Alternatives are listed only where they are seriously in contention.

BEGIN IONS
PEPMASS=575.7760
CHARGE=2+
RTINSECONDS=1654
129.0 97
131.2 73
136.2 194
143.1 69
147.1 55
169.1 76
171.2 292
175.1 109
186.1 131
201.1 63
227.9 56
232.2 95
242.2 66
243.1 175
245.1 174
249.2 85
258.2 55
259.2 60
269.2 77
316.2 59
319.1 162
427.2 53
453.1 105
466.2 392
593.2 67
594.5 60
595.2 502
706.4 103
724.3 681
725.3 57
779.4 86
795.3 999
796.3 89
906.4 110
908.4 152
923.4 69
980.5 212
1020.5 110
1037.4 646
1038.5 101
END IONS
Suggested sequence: LGGQAEEFSGR, 99%
Mods: none
Monoisotopic mass: 1149.5415 Da
Precursor error: -3.5 ppm
Intensity explained: 70%
Backbone bonds with an ion: 10 of 10
Source protein: Cytochrome P450 2S1 (CYP2S1, Q96SQ9)
Location: 91-101
Termini: one end was not made by the enzyme
Stretches of unproven order: none
Explained peaks: 143.1: a2 | 171.2: b2 | 175.1: y1 | 232.2: y2 | 319.1: y3 | 427.2: b5 | 466.2: y4 | 595.2: y5 | 724.3: y6 | 725.3: y6 isotope | 795.3: y7 | 796.3: y7 isotope | 906.4: y8-NH3 | 923.4: y8 | 980.5: y9 | 1020.5: y10-NH3 | 1037.4: y10 | 1038.5: y10 isotope

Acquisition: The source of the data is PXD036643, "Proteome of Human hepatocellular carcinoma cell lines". The biological source of the sample is Homo sapiens. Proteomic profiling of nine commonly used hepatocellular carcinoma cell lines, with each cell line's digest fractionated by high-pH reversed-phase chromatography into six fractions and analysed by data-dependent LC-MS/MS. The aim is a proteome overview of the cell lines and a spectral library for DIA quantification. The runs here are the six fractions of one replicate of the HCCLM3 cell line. Sample conditions: run type: fraction series; strain: HCCLM3; material: cultured cells; health: hepatocellular carcinoma; medium: DMEM with 10% fetal bovine serum; extract: whole-cell lysate tryptic peptides, high-pH reversed-phase fractionated; fraction: 1. Enzymatic digestion was performed using trypsin. The fragmentation method was HCD, and the measurements were made on Q Exactive HF. The fragment scans are low resolution (about ±0.5 m/z).